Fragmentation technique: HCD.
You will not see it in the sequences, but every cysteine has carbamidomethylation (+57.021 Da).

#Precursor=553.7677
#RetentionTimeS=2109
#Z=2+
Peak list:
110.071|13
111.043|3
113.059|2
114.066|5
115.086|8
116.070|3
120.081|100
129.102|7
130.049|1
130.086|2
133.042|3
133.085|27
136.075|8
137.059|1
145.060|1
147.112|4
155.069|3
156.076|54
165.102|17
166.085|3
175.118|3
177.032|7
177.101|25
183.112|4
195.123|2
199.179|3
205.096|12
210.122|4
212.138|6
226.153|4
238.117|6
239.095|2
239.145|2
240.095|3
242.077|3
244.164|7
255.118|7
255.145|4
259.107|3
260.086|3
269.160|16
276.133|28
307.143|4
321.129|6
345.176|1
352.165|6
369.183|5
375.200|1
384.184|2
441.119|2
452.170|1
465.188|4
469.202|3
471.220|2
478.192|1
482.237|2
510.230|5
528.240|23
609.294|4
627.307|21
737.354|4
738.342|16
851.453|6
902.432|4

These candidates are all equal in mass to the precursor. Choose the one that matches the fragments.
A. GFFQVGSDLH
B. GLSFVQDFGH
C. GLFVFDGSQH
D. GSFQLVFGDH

A, namely GFFQVGSDLH. Matched b and y ions stand at 9 for A, 1 for B, 1 for C and 2 for D.

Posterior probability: 0.99
Assigned peaks: imm H at 110.071, imm F at 120.081, internal GS at 145.060, y1 at 156.076, a2 at 177.101, b2 at 205.096, internal GSD-H2O at 242.077, internal GSD at 260.086, y2 at 269.160, internal FQ at 276.133, b3 at 352.165, y7-H2O++ at 369.183, internal FQV at 375.200, y3 at 384.184, y4 at 471.220, y5-H2O at 510.230, y5 at 528.240, y6-H2O at 609.294, y6 at 627.307, y7-H2O at 737.354, y7-NH3 at 738.342, y8 at 902.432